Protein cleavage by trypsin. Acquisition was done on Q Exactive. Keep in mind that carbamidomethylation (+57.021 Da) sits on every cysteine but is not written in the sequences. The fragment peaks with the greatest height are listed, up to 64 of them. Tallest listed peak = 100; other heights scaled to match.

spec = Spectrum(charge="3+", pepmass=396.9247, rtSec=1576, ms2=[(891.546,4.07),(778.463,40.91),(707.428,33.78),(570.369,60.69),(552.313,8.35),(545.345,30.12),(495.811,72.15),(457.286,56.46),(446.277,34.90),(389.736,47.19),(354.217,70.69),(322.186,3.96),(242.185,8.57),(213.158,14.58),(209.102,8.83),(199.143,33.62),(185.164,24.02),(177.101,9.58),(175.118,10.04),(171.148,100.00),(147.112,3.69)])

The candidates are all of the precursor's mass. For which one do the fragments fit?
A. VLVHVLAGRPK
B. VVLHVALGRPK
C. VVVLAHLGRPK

C

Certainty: 99%
Interpreted peaks: a2 at 171.148 | y9²⁺ at 495.811 | y6²⁺ at 354.217 | y5 at 570.369 | y4 at 457.286 | y7²⁺ at 389.736 | y7 at 778.463 | y8²⁺ at 446.277 | y6 at 707.428 | b2 at 199.143 | y10²⁺ at 545.345 | int(VL-CO) at 185.164 | int(VL) at 213.158 | int(AH) at 209.102 | y8 at 891.546 | int(LAH) at 322.186 | y1 at 147.112